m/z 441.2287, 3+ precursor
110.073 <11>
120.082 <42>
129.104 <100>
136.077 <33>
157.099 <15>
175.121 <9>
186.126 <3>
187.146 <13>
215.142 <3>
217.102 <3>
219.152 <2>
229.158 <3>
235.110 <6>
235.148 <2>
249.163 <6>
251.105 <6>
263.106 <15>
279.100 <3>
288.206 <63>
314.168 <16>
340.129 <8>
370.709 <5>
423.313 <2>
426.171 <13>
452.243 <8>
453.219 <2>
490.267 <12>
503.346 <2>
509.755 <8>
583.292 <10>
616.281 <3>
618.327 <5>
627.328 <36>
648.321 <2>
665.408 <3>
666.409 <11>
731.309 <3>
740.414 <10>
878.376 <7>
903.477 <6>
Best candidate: GVFDYIHSDIR (prob. 0.99)
Mods: none | Chemical formula: C60H88N16O18 | Share of listed intensity explained: 85% | Bond coverage: 8 of 10 | Measured neutral mass: 1320.664 Da | Stretches of unproven order: G1-V2, S8-D9
Fragment ions: 175.121 y1; 288.206 y2; 490.267 y4; 627.328 y5; 314.168 y5(2+); 740.414 y6; 370.709 y6(2+); 903.477 y7; 452.243 y7(2+); 509.755 y8(2+); 583.292 y9(2+); 157.099 b2; 129.104 a2; 235.110 int. FD-CO; 251.105 int. DY-CO; 263.106 int. FD; 279.100 int. DY; 340.129 int. HSD; 426.171 int. FDY; 110.073 H immonium; 120.082 F immonium; 136.077 Y immonium

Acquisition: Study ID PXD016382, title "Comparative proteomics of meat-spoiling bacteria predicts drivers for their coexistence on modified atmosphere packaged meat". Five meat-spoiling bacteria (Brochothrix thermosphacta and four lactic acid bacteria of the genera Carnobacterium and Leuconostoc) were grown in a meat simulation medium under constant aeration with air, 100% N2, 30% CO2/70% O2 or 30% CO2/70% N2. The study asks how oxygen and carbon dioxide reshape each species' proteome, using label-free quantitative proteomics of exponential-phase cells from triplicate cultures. Conditions of this sample: material: bacterial cells; medium: meat simulation medium; time: exponential growth phase. Enzyme: trypsin. Fragmentation by HCD; spectra measured on Q Exactive HF-X.